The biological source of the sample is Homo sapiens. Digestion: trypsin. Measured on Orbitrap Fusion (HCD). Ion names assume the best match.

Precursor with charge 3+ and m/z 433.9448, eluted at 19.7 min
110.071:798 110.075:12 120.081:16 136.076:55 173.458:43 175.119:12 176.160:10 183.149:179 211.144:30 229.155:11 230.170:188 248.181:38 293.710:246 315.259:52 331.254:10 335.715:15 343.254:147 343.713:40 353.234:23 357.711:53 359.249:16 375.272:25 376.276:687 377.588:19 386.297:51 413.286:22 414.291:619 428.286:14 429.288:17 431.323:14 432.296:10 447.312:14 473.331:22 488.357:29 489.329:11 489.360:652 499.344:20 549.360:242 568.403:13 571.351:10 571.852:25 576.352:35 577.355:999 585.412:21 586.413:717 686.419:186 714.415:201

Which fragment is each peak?
b3 = 577.355; H immonium = 110.071; y3 = 586.413; y1 = 376.276; y2 = 489.360; b2 = 414.291; y3++ = 293.710; a3 = 549.360; b4 = 714.415; intact tag = 230.170; a4 = 686.419; int(PL-CO) = 183.149; b1 = 343.254; Y immonium = 136.076; b4++ = 357.711; a1 = 315.259; a2 = 386.297; int(PL) = 211.144; y1-NH3 = 359.249; y3-H2O = 568.403

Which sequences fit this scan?
[+229.1629]-LAYHPLK[+229.1629]
Reliability: secure

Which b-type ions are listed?
b1, b2, b3 and b4.

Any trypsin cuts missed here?
Missed sites: 0.